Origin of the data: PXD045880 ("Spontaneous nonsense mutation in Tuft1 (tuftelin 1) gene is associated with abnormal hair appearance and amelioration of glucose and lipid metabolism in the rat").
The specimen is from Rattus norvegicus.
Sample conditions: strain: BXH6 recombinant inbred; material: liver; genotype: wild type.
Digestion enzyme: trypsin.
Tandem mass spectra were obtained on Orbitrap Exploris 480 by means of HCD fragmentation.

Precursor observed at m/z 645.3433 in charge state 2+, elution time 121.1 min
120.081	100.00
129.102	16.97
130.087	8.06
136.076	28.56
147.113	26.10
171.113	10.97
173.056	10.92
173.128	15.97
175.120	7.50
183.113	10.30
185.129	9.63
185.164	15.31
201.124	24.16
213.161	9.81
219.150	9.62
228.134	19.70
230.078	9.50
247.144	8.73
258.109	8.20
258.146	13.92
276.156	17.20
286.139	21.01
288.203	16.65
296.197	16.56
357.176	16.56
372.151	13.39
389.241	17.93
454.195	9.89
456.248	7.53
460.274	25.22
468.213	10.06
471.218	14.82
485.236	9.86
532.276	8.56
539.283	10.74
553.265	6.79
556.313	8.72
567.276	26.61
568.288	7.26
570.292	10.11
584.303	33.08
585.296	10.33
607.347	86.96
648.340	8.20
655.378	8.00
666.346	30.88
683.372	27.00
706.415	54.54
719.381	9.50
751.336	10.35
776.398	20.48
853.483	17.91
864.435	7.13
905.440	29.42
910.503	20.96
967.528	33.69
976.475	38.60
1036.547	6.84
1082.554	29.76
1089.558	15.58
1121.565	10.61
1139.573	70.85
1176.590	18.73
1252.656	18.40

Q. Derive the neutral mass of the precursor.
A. The calculation (m/z − 1.00728) × 2 returns 1288.672 Da.

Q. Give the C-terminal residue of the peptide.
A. Residue: arginine (R).

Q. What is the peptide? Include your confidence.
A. ISLAEMLEDLR
Confidence in the match: near certain

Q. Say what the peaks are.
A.
| m/z | ion |
|---|---|
| 173.128 | a2 |
| 175.120 | y1 |
| 183.113 | b2-H2O |
| 201.124 | b2 |
| 288.203 | y2 |
| 296.197 | b3-H2O |
| 532.276 | y4 |
| 776.398 | y6 |
| 905.440 | y7 |
| 976.475 | y8 |
| 1089.558 | y9 |
| 1176.590 | y10 |

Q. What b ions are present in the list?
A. b2.

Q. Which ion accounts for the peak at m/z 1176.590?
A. That peak, m/z 1176.590, is y10: the last 10 residues (SLAEMLEDLR), charge 1+.

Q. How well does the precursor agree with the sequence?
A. The theoretical value, m/z 645.3421, yields a relative error of +1.8 ppm.